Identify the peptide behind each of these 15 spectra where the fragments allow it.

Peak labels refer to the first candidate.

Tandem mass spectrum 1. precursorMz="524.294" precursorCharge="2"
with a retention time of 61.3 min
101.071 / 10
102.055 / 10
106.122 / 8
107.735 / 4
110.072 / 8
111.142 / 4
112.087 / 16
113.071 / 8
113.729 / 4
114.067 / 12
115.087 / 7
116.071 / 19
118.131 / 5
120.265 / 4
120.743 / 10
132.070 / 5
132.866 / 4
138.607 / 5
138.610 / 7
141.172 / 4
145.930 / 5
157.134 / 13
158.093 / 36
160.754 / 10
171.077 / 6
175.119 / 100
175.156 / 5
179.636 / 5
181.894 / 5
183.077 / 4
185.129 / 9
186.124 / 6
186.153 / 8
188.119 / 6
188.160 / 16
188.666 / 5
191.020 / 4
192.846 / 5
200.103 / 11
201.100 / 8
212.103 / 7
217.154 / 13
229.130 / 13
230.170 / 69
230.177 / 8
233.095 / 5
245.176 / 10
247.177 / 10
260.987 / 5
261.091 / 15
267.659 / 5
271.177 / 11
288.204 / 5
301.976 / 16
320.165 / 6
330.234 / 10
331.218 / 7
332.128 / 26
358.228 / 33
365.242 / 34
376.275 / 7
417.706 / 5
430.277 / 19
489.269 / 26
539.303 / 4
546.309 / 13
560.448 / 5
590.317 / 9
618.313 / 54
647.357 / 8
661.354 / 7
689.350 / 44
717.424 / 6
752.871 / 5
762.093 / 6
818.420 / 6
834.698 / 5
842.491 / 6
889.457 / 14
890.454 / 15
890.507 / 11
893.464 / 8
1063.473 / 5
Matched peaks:
y1 175.12
cleaved tag 230.17
b3 618.31
b4 689.35
y1-17 158.09
b1 358.23
int MEA 332.13
b2 489.27
y4 430.28
imm. R-17 112.09
y2-17 229.13
imm. E 102.06
a1 330.23
imm. Q 101.07
a3 590.32
a4 661.35
Leading candidate: [TMT6plex]-QMEALAR [weak]

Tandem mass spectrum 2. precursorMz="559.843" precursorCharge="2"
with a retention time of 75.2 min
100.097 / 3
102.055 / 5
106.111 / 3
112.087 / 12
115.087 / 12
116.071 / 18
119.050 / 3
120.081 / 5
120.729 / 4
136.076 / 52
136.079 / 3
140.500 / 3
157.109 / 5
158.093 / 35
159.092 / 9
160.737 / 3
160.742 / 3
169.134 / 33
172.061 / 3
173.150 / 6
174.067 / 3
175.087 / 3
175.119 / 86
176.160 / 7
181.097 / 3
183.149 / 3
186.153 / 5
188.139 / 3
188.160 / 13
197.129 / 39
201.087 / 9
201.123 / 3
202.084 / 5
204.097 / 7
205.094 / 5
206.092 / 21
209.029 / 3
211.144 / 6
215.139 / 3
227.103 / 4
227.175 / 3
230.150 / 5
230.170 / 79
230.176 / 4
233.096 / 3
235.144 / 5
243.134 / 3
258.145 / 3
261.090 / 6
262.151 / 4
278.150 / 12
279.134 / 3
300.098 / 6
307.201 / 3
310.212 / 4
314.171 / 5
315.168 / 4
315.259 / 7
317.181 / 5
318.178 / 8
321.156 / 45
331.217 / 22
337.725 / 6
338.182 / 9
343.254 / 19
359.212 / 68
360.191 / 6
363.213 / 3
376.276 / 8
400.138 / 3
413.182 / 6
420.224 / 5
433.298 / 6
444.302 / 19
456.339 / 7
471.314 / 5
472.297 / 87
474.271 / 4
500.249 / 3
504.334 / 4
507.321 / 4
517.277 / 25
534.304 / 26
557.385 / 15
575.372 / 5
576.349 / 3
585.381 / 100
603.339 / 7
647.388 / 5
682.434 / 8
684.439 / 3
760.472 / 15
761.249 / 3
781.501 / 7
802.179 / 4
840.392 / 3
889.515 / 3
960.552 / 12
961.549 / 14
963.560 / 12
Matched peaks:
b3 585.38
b2 472.30
y1 175.12
cleaved tag 230.17
b1 359.21
imm. Y 136.08
y2-17 321.16
int PV 197.13
y1-17 158.09
int PV-28 169.13
y4 534.30
y4-17 517.28
a1 331.22
a2 444.30
y6 760.47
a3 557.39
imm. R-17 112.09
y2 338.18
b4 682.43
b5 781.50
int PVY 360.19
int LP 211.14
y3-17 420.22
y1-18 157.11
y5 647.39
imm. E 102.06
int LPV 310.21
int LL 227.18
int LP-28 183.15
Leading candidate: [TMT6plex]-ELLPVYR [strong]

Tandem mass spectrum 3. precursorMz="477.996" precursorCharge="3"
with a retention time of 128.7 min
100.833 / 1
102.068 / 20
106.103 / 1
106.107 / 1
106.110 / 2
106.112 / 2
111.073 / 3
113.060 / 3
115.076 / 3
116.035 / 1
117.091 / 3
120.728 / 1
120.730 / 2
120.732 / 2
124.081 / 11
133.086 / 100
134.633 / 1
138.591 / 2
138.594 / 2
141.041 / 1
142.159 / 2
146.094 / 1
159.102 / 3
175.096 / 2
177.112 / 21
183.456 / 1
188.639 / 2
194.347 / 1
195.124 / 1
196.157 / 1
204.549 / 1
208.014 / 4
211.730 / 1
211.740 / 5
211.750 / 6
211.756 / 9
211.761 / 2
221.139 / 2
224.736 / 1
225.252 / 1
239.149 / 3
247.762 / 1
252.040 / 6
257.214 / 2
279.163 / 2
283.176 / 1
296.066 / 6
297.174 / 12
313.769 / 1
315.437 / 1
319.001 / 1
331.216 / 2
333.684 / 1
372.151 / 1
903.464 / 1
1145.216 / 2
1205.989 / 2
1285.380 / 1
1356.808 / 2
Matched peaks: none
Leading candidate: no reliable match

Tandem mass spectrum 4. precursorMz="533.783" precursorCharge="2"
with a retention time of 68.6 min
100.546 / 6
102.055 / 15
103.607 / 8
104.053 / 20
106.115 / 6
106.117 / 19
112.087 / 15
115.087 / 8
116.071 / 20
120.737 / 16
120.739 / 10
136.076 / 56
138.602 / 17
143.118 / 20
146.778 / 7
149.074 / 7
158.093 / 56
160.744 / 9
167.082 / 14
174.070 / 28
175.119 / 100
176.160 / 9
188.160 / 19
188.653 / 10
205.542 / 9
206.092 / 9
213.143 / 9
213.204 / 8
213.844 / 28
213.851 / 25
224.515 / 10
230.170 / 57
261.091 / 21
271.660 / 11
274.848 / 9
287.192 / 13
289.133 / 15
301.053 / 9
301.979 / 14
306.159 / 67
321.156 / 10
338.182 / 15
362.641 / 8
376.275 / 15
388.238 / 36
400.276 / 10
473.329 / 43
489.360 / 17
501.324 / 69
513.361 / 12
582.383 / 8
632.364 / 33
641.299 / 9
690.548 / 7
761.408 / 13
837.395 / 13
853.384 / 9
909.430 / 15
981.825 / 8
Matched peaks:
y1 175.12
b3 501.32
y2 306.16
cleaved tag 230.17
y1-17 158.09
a3 473.33
b2 388.24
b4 632.36
imm. M 104.05
imm. R-17 112.09
y2-17 289.13
imm. E 102.06
b5 761.41
Leading candidate: [TMT6plex]-TGIMEMR [weak]

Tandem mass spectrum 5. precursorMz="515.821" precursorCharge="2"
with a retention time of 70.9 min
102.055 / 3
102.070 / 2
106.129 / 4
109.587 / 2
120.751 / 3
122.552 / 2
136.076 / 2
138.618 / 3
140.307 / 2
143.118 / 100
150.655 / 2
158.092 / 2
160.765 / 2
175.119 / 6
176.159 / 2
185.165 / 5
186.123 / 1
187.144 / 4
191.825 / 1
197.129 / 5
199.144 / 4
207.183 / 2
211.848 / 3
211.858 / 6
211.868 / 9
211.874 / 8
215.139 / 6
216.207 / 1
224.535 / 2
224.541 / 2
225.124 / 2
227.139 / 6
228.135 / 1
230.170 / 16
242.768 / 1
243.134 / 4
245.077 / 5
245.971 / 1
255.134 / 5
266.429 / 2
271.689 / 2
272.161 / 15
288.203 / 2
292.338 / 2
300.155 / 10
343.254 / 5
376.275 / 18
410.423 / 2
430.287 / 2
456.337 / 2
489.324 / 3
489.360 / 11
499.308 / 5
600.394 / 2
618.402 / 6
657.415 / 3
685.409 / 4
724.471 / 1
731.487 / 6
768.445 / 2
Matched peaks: none
Leading candidate: no reliable match

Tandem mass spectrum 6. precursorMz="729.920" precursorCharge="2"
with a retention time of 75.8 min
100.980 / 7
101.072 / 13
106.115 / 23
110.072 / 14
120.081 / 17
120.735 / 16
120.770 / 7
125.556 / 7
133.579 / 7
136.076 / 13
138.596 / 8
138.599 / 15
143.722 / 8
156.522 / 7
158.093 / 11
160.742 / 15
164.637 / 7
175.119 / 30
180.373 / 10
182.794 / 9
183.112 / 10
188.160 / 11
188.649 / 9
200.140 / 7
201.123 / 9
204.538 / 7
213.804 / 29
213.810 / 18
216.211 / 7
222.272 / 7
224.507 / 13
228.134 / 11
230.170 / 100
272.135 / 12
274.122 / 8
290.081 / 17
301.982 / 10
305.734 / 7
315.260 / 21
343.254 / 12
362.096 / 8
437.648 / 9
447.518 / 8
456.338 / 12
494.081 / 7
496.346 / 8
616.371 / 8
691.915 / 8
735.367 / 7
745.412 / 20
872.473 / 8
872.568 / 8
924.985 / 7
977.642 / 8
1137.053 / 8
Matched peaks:
cleaved tag 230.17
y1 175.12
a1 315.26
b4 745.41
imm. Q 101.07
b2 456.34
y2-17 272.14
b1 343.25
y1-17 158.09
b3 616.37
Leading candidate: [TMT6plex]-ILC[Carbamidomethyl]EVQVVNR [moderate]

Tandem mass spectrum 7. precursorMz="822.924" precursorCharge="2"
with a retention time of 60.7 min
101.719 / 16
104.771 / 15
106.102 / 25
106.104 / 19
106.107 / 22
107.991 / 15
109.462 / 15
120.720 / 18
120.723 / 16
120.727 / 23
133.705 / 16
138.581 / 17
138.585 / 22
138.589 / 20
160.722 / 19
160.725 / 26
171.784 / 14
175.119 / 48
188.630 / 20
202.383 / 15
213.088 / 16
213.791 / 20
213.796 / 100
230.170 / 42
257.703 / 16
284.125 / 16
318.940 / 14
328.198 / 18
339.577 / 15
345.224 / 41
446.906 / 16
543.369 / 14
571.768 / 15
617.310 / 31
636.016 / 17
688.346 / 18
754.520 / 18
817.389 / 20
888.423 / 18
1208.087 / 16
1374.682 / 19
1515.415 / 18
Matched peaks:
y1 175.12
cleaved tag 230.17
y3 345.22
b4 617.31
b6 817.39
b5 688.35
y3-17 328.20
b7 888.42
int PDA 284.13
Leading candidate: [TMT6plex]-NGTDAEAISPDAVR [strong]

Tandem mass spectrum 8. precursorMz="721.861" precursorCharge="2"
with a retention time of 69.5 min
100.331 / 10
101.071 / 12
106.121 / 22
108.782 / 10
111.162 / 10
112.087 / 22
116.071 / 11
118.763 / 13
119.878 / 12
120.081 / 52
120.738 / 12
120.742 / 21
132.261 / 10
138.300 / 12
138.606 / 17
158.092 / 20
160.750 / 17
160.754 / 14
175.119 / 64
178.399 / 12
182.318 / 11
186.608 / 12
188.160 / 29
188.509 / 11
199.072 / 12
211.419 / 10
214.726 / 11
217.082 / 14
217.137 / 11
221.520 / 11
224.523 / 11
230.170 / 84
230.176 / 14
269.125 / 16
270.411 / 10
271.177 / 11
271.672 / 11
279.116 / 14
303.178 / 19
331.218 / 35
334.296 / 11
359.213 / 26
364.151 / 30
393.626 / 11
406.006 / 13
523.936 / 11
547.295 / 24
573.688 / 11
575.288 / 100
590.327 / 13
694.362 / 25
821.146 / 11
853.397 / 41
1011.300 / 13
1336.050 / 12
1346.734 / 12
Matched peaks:
b3 575.29
cleaved tag 230.17
y1 175.12
imm. F 120.08
b5 853.40
a1 331.22
int SEF 364.15
b1 359.21
a3 547.30
imm. R-17 112.09
y1-17 158.09
y2 303.18
y5 590.33
imm. Q 101.07
Leading candidate: [TMT6plex]-ESEFMLSSQR [weak]

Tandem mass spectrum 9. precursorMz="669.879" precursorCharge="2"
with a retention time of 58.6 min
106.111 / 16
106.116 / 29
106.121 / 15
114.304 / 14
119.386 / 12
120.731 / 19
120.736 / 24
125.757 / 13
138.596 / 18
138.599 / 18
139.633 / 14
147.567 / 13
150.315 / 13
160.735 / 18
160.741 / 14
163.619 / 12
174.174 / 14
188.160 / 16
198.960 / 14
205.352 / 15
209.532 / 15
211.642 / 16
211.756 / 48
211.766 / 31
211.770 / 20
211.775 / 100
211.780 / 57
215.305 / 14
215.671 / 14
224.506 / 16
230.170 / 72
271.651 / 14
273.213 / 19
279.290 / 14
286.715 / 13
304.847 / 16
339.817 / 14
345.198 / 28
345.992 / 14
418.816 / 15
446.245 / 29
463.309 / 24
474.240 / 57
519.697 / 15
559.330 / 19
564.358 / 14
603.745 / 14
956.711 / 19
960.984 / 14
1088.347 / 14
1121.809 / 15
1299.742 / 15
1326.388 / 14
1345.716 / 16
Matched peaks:
cleaved tag 230.17
b2 474.24
a2 446.25
b1 345.20
y2 463.31
a3 559.33
y3 564.36
Leading candidate: [TMT6plex]-DELSTTSK[TMT6plex] [very weak]

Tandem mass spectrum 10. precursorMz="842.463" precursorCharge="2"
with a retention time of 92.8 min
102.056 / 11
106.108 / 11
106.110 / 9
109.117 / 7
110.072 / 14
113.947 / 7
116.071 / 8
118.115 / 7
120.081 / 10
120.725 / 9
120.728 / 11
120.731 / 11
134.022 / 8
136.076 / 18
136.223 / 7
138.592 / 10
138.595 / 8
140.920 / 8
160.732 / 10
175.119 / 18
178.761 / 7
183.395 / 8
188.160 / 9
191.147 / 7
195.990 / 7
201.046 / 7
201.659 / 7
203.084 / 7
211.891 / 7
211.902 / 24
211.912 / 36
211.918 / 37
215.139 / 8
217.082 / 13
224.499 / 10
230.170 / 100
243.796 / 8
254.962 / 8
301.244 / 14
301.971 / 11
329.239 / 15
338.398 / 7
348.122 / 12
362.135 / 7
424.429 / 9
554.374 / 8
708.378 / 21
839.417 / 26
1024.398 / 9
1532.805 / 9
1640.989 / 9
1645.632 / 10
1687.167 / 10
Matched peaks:
cleaved tag 230.17
b5 839.42
b4 708.38
imm. Y 136.08
y1 175.12
b1 329.24
a1 301.24
imm. E 102.06
Leading candidate: [TMT6plex]-VYSEMLLTELTR [moderate]

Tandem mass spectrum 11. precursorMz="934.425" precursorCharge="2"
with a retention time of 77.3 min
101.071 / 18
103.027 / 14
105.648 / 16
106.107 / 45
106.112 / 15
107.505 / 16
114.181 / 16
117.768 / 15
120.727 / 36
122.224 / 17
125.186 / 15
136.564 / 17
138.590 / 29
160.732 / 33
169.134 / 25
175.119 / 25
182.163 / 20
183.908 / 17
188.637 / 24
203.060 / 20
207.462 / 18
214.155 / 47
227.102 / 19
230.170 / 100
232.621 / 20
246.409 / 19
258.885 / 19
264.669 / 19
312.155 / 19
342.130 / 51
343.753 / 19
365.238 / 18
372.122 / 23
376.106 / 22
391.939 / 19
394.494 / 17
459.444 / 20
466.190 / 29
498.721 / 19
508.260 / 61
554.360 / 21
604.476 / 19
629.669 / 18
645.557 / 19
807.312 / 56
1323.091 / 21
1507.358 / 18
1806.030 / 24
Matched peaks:
cleaved tag 230.17
b2 508.26
y6 807.31
y3 466.19
y1 175.12
a1 365.24
Leading candidate: [TMT6plex]-YDPVELDPEDMC[Carbamidomethyl]R [weak]

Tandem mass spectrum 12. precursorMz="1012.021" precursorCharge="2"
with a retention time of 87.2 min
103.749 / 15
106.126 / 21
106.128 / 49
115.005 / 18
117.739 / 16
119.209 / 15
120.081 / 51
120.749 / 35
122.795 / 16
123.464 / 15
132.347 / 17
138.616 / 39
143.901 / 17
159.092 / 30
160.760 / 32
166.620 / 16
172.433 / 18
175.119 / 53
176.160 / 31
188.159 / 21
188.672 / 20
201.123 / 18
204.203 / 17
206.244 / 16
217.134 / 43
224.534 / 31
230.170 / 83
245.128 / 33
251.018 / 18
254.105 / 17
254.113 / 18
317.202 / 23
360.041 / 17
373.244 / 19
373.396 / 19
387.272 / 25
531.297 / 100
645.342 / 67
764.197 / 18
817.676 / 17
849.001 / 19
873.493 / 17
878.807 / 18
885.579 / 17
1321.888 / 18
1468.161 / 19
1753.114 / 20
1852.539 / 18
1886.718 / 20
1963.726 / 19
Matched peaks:
b3 531.30
cleaved tag 230.17
b4 645.34
y1 175.12
imm. F 120.08
y3 387.27
b1 317.20
Leading candidate: [TMT6plex]-SVDNIPFFEENDLVR [moderate]

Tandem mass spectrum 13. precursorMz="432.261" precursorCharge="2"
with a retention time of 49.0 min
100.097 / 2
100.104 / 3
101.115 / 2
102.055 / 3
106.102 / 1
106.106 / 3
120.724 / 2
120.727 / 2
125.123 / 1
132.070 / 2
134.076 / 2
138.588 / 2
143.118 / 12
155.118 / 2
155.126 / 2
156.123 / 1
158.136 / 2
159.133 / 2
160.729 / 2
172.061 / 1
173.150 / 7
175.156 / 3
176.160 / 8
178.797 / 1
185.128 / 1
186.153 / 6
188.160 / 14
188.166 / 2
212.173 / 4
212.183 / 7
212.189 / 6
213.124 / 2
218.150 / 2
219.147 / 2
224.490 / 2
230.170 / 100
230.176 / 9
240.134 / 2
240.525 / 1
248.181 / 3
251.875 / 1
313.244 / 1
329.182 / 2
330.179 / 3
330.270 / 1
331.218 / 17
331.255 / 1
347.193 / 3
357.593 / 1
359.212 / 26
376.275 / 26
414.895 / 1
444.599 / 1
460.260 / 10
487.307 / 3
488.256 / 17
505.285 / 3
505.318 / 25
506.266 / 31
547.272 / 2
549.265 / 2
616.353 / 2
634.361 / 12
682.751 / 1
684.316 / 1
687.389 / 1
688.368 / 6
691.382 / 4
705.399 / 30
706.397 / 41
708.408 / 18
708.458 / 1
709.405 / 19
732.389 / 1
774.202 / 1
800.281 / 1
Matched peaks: none
Leading candidate: no reliable match

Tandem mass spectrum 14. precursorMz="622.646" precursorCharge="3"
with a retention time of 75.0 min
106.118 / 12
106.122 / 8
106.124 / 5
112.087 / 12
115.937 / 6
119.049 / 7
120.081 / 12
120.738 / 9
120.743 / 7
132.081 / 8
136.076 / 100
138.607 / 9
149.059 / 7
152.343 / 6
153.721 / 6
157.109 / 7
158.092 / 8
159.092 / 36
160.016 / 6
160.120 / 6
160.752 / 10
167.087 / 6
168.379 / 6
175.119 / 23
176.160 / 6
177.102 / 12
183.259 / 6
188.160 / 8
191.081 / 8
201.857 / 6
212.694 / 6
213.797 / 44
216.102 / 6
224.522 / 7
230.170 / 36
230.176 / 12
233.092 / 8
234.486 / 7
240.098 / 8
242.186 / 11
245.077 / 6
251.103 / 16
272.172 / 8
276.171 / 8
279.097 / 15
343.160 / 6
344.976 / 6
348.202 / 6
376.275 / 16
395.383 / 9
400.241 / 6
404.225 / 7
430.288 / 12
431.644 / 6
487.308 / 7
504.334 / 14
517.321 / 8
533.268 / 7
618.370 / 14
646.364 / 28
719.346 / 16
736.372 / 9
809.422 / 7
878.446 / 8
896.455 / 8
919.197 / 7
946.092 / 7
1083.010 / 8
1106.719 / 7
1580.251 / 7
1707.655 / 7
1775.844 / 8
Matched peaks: none
Leading candidate: no reliable match

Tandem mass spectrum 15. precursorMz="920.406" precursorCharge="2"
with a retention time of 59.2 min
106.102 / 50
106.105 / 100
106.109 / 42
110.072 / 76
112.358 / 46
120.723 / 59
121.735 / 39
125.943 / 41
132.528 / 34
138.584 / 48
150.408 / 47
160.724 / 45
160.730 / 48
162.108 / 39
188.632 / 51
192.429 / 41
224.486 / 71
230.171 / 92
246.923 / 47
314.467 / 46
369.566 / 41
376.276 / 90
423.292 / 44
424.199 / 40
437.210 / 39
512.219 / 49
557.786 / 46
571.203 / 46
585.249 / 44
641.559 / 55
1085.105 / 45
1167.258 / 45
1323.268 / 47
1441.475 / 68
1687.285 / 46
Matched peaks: none
Leading candidate: no confident match

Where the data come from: Taxon: Drosophila melanogaster. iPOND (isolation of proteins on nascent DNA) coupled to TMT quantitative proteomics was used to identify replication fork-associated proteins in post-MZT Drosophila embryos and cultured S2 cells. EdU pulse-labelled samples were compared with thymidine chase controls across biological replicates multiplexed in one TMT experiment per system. The sample: material: whole embryos; time: 3-5 h after egg laying (post-MZT); extract: iPOND streptavidin pull-down of EdU-labelled nascent chromatin; multiplexed conditions: EdU pulse and thymidine chase replicates. Digest: trypsin. Dissociation method: HCD.